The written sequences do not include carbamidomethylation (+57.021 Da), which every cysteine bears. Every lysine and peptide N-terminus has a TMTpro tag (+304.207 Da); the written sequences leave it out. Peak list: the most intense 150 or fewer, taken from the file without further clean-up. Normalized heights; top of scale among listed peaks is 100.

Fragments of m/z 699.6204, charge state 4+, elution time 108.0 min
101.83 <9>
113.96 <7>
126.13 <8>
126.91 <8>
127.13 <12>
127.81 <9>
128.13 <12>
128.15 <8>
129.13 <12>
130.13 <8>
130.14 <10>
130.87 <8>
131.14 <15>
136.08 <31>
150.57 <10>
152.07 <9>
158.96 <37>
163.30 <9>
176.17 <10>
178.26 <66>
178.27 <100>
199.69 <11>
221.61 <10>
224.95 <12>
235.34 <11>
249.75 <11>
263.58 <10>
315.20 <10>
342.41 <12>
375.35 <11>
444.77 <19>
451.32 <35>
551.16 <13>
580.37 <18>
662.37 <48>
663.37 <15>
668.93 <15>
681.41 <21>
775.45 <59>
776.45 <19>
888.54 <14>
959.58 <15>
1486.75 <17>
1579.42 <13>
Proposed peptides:
1. VEEILAQADYLYESGETEK (prob. 90%)
Modified residues: only the fixed ones
Error: +4.1 ppm
Bond coverage: 7 of 18
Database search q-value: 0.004
From protein: Regulator of microtubule dynamics protein 1 (Rmdn1, Q9DCV4)
Position in protein: 78-96
Matched peaks: b4 at 775.45 | b3 at 662.37 | y1 at 451.32 | Imm-Y at 136.08 | y3 at 681.41 | b4 13C at 776.45 | y2 at 580.37 | b3 13C at 663.37 | tag reporter at 131.14 | b6 at 959.58 | b5 at 888.54 | tag reporter at 128.13 | tag reporter at 129.13 | tag reporter at 127.13 | tag reporter at 130.14 | tag reporter at 126.13 | tag reporter at 130.13

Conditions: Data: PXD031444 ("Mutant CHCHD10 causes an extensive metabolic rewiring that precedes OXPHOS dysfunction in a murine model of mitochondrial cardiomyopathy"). Species of origin: Mus musculus. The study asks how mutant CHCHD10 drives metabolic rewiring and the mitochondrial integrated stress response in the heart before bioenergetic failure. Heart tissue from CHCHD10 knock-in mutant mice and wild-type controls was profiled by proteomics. Conditions of this sample: material: heart. Digest: trypsin. Fragmentation was carried out by HCD, with Orbitrap Fusion Lumos as the instrument.